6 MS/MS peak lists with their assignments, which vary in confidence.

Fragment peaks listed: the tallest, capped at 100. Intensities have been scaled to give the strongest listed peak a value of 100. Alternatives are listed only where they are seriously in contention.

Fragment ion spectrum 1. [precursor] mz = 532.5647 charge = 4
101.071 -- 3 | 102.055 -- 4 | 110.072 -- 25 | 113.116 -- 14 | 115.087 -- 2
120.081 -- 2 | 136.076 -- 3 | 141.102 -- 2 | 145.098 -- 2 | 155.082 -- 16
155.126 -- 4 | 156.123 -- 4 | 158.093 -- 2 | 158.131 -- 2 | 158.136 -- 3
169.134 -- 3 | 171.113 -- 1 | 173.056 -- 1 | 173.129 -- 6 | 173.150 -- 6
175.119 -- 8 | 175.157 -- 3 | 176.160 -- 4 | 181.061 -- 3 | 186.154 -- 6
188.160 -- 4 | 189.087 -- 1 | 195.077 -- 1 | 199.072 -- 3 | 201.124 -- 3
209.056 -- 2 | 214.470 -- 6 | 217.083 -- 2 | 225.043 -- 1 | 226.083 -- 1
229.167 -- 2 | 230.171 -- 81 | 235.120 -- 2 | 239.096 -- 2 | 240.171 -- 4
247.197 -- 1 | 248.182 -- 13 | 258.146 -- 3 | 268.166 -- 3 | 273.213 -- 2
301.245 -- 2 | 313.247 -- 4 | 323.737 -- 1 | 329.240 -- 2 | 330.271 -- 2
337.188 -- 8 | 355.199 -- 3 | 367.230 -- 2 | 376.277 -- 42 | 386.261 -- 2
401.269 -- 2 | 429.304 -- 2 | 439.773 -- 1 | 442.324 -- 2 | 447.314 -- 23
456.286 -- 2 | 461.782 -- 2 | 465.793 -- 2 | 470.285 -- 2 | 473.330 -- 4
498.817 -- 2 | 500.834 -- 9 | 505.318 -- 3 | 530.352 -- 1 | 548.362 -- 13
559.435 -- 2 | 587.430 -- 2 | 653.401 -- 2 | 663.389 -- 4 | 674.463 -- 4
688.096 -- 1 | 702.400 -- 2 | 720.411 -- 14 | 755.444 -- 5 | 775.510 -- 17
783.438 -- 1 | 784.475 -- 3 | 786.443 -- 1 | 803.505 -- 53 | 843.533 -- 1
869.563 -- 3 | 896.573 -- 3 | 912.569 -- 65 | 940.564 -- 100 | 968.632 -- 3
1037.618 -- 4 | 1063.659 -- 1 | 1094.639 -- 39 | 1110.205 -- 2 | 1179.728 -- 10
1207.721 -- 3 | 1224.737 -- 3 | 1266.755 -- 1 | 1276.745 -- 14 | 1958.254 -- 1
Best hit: [TMT6plex]-K[TMT6plex]SEHPGLSIGDTAK[TMT6plex] 99%
Modifications: a TMT 6/10/11-plex tag on the N-terminus, a TMT 6/10/11-plex tag on K1 and a TMT 6/10/11-plex tag on K14 | Monoisotopic mass: 2126.2304 Da | Bond coverage: 12 of 13 | Termini: one end was not made by the enzyme | Residues whose order the peaks leave open: S8-I9
Marked peaks: 376.277 (y1); 447.314 (y2); 548.362 (y3); 663.389 (y4); 720.411 (y5); 587.430 (b1); 674.463 (b2); 803.505 (b3); 940.564 (b4); 1037.618 (b5); 1094.639 (b6); 1207.721 (b7); 429.304 (y2-H2O); 530.352 (y3-H2O); 702.400 (y5-H2O); 461.782 (b4-H2O++); 1276.745 (b8-H2O); 559.435 (a1); 775.510 (a3); 912.569 (a4); 1179.728 (a7); 155.082 (PG internal); 171.113 (GL internal); 173.056 (GD internal); 173.129 (LS-CO internal); 189.087 (SE-CO internal); 199.072 (SE-H2O internal); 201.124 (LS internal); 217.083 (SE internal); 235.120 (HP internal); 258.146 (GLS internal); 268.166 (PGL internal); 355.199 (PGLS internal); 102.055 (E immonium); 110.072 (H immonium); 230.171 (intact tag)

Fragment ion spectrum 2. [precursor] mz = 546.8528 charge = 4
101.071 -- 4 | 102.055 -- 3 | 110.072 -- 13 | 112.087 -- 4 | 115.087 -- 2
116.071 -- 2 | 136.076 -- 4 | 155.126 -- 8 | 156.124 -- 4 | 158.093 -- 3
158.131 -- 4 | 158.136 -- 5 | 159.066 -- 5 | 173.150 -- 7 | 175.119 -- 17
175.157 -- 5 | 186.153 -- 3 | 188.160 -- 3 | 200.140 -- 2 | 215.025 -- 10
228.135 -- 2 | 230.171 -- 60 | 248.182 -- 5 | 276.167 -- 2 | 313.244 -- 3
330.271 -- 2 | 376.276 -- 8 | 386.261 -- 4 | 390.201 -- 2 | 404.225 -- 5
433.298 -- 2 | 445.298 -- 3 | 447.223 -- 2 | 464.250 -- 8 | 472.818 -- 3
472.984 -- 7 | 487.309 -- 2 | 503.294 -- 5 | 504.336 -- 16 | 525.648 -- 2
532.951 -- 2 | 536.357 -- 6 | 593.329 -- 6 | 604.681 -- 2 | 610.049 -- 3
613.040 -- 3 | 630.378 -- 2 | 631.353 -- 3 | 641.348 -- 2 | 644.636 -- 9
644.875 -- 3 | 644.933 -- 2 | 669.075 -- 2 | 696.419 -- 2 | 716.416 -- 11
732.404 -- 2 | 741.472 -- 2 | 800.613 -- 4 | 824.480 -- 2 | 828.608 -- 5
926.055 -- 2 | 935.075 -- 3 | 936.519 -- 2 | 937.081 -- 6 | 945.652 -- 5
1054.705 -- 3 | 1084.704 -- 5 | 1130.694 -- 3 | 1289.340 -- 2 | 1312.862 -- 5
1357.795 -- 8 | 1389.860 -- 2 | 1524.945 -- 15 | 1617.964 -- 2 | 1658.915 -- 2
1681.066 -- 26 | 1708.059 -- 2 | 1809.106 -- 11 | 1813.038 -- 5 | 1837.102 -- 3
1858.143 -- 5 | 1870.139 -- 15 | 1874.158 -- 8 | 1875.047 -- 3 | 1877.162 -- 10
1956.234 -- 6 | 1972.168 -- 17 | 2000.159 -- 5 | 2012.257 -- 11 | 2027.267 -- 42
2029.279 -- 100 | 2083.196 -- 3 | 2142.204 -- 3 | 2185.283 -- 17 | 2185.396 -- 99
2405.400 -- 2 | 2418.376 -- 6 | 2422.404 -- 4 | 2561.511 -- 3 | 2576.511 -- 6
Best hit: IK[TMT6plex]K[TMT6plex]PEGK[TMT6plex]PDQK[TMT6plex] 80%
Marked peaks: 376.276 (y1); 504.336 (y2); 716.416 (y4); 1130.694 (y6); 630.378 (y7++); 828.608 (b3); 1054.705 (b5); 1681.066 (b9); 487.309 (y2-NH3); 800.613 (a3); 101.071 (Q immonium); 102.055 (E immonium); 230.171 (intact tag)

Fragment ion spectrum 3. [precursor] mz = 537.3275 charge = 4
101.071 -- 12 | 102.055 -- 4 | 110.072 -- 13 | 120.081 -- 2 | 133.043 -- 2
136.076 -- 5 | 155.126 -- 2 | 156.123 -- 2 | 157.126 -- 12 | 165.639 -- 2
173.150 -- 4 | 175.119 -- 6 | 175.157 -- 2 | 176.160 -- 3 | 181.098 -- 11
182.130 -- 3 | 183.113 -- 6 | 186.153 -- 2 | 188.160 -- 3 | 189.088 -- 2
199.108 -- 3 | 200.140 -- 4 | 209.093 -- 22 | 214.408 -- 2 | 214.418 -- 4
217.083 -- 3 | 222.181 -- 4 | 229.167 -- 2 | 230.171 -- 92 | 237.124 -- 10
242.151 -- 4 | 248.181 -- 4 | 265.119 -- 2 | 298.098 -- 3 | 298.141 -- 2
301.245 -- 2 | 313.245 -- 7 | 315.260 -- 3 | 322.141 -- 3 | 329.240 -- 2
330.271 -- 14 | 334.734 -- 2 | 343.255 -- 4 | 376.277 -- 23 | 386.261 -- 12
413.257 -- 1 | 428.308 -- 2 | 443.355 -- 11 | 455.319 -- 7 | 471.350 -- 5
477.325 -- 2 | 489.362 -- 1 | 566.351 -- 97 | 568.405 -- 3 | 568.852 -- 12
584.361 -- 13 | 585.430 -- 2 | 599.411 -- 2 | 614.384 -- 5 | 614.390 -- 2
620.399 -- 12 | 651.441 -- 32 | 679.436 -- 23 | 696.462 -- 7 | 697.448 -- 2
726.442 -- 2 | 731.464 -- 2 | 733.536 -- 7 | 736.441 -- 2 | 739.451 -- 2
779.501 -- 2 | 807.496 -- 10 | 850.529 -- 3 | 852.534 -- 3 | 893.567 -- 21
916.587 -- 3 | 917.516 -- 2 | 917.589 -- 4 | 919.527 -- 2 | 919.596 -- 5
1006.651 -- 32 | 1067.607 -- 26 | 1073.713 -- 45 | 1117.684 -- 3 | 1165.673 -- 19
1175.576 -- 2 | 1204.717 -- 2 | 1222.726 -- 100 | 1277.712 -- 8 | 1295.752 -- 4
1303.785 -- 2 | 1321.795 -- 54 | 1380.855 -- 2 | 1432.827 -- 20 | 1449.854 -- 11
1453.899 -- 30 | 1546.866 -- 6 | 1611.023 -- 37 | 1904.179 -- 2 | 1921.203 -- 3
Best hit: EPK[TMT6plex]IQVSELC[Carbamidomethyl]K[TMT6plex]K[TMT6plex] 99%
Modifications: a TMT 6/10/11-plex tag on K3, carbamidomethylation on C10, a TMT 6/10/11-plex tag on K11 and a TMT 6/10/11-plex tag on K12 | Monoisotopic mass: 2145.2800 Da | Bond coverage: 8 of 11 | Residues whose order the peaks leave open: E1-K3, S7-E8
Marked peaks: 376.277 (y1); 733.536 (y2); 893.567 (y3); 1006.651 (y4); 1222.726 (y6); 1321.795 (y7); 1449.854 (y8); 584.361 (b3); 697.448 (b4); 413.257 (b5++); 1117.684 (y5-H2O); 1204.717 (y6-H2O); 1303.785 (y7-H2O); 1432.827 (y8-NH3); 209.093 (b2-H2O); 566.351 (b3-H2O); 679.436 (b4-H2O); 807.496 (b5-H2O); 102.055 (a1); 199.108 (a2); 189.088 (SE-CO internal); 217.083 (SE internal); 242.151 (IQ internal); 443.355 (K[TMT6plex]I-CO internal); 455.319 (PK[TMT6plex] internal); 471.350 (K[TMT6plex]I internal); 568.405 (PK[TMT6plex]I internal); 599.411 (K[TMT6plex]IQ internal); 696.462 (PK[TMT6plex]IQ internal); 101.071 (Q immonium); 133.043 (C(cam) immonium); 230.171 (intact tag)

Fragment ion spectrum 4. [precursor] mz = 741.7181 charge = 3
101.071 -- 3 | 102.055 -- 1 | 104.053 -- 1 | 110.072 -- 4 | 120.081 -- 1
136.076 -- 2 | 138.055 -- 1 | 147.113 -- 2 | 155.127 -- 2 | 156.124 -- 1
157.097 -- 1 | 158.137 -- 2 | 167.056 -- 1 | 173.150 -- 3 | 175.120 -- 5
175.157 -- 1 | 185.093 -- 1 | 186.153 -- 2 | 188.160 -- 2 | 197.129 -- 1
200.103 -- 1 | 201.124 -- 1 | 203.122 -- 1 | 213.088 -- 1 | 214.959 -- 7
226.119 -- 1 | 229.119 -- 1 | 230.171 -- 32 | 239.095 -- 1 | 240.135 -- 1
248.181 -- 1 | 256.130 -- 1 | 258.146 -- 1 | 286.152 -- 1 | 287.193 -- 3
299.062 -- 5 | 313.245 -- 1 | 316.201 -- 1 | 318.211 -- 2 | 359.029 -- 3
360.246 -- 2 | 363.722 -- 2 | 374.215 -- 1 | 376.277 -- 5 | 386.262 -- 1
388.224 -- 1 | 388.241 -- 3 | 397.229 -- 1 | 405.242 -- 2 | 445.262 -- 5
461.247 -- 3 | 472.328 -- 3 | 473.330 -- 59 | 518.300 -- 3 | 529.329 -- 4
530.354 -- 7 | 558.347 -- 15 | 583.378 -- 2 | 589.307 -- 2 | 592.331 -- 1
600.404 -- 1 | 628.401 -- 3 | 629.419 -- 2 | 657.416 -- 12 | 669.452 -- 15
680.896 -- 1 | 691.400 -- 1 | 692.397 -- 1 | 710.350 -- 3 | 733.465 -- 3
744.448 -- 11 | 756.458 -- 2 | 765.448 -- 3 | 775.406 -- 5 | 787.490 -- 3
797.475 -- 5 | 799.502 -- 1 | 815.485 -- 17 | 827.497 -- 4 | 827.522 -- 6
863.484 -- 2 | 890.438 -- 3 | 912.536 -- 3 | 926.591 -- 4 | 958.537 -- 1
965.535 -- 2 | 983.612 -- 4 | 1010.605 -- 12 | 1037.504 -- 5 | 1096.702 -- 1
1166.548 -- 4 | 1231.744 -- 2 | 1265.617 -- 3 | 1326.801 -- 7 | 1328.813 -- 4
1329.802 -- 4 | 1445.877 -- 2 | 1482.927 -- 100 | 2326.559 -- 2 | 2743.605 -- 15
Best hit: K[TMT6plex]NGVQAMVEFDSVQSAQR 85%
Modifications: a TMT 6/10/11-plex tag on K1 | Monoisotopic mass: 2222.1317 Da | Bond coverage: 13 of 17 | Residues whose order the peaks leave open: K1-G3, S12-V13, A16-Q17
Marked peaks: 175.120 (y1); 374.215 (y3); 461.247 (y4); 589.307 (y5); 775.406 (y7); 890.438 (y8); 1037.504 (y9); 1166.548 (y10); 1265.617 (y11); 529.329 (b3); 628.401 (b4); 756.458 (b5); 827.497 (b6); 958.537 (b7); 286.152 (y2-NH3); 405.242 (b6-H2O++); 600.404 (a4); 799.502 (a6); 101.071 (Q immonium); 102.055 (E immonium); 104.053 (M immonium); 120.081 (F immonium); 230.171 (intact tag)

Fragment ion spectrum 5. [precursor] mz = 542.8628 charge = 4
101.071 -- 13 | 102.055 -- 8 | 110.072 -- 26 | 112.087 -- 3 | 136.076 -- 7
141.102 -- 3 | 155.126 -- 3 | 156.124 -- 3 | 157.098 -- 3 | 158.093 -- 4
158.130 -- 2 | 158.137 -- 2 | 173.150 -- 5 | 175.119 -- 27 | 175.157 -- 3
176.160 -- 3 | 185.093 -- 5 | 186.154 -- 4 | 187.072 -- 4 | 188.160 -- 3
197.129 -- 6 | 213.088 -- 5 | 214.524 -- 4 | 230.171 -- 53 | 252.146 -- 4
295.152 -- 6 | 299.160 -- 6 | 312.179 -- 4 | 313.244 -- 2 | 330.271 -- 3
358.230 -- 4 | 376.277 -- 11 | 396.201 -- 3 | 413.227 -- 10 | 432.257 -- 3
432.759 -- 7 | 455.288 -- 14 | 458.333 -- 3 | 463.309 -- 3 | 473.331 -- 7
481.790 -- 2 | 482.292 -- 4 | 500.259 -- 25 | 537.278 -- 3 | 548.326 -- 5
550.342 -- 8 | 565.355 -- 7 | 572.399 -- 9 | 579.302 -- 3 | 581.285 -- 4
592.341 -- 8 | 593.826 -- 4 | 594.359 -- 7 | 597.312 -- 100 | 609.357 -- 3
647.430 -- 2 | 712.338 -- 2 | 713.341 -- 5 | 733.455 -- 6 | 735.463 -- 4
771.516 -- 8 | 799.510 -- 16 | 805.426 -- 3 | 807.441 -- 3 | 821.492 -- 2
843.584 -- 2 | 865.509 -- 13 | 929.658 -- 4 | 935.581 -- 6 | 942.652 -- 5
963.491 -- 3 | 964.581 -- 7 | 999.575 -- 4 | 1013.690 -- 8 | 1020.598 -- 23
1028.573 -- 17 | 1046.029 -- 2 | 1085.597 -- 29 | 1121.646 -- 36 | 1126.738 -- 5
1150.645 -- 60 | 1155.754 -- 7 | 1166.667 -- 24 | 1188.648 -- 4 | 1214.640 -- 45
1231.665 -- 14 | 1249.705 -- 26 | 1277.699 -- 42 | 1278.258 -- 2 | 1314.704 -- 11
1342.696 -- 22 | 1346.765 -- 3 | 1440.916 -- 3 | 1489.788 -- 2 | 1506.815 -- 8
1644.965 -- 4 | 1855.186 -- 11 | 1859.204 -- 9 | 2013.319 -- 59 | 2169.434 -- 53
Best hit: [TMT6plex]-KK[TMT6plex]QVAPEK[TMT6plex]PVK[TMT6plex] 55%; alternatively K[TMT6plex]K[TMT6plex]QVAPEK[TMT6plex]PVK[TMT6plex] 15%
Marked peaks (top candidate): 376.277 (y1); 572.399 (y3); 929.658 (y4); 1155.754 (y6); 843.584 (b3); 942.652 (b4); 1013.690 (b5); 330.271 (a1); 101.071 (Q immonium); 102.055 (E immonium); 230.171 (intact tag)

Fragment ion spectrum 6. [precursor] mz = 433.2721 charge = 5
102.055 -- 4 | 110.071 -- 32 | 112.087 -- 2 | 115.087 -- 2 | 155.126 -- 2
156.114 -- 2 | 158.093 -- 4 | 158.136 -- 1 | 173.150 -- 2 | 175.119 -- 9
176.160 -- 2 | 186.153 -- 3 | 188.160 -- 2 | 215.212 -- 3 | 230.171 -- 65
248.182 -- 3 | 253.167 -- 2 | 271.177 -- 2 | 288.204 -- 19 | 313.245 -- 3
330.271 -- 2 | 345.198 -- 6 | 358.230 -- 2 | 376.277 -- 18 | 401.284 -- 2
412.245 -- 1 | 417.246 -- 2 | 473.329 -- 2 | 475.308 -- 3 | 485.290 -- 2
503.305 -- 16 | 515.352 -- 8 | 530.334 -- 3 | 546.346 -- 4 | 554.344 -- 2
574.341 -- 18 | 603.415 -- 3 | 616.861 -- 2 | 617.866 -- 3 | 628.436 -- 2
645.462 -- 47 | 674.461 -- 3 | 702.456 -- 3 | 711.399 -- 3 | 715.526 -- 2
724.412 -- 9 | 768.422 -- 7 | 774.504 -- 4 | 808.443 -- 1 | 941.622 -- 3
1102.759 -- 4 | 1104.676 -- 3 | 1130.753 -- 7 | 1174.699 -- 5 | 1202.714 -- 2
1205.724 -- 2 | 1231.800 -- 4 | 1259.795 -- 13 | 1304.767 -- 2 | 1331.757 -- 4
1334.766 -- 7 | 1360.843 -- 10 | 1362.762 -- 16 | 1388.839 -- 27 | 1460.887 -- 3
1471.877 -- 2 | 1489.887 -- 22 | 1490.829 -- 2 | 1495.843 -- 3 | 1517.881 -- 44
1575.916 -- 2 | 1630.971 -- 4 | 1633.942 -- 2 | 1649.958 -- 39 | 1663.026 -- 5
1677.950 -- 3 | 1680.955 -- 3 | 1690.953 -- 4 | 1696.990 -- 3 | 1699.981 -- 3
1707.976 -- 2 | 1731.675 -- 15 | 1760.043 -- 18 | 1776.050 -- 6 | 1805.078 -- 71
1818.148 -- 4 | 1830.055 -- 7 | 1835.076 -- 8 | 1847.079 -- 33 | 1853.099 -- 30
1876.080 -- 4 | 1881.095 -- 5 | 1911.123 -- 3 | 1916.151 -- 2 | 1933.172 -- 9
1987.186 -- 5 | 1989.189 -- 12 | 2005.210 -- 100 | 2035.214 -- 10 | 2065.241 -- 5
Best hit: no reliable match

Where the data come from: Sample origin: Homo sapiens. Protein cleavage by trypsin. The data come from Q Exactive HF-X. These are deconvoluted peaks, so an ion of higher charge, the precursor included, can appear at its 1+ m/z.